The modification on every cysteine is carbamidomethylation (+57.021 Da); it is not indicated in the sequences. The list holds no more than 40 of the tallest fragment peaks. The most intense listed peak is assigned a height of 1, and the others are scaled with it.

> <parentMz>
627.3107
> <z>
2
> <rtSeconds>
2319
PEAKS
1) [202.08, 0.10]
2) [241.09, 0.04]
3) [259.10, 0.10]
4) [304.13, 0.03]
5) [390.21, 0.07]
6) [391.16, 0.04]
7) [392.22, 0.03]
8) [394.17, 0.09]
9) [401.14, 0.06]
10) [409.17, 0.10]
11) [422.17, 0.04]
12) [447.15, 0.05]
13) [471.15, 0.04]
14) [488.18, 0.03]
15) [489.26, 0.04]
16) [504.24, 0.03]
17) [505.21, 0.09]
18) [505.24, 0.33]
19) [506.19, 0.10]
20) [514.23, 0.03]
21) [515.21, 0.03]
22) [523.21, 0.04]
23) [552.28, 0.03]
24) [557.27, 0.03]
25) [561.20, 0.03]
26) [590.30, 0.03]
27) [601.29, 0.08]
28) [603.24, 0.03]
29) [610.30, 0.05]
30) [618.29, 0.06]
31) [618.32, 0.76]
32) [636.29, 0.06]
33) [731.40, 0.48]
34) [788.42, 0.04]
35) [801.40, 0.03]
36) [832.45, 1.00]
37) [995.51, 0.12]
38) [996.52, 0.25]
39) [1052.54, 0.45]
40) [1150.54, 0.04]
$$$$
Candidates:
1) NSGYTILDNTR [99%]
Modified residues: none
Molecular formula: C52H84N16O20
Explained intensity: 78%
Cleavages seen: 7 of 10
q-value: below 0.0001
Source protein: TonB-dependent transporter Oar-like beta-barrel domain-containing protein (Fjoh_3841, A5FD66)
Observed mass: 1252.607 Da
Order not fixed by the main ion series: N1-S2, N9-R11
Fragment matches: y3 (390.21) | y4 (505.24) | y5 (618.32) | y6 (731.40) | y7 (832.45) | y8 (995.51) | y9 (1052.54) | b2 (202.08) | b4 (422.17) | b5 (523.21) | b6 (636.29) | y5-NH3 (601.29) | y8-H2O 2+ (489.26) | b3-H2O (241.09) | b5-H2O (505.21) | b5-NH3 (506.19) | b6-H2O (618.29) | a4 (394.17)

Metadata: The sample was prepared from Flavobacterium johnsoniae. Conditions of this sample: medium: CYE medium. Proteins were subjected to digestion with trypsin. Source instrument: timsTOF Pro.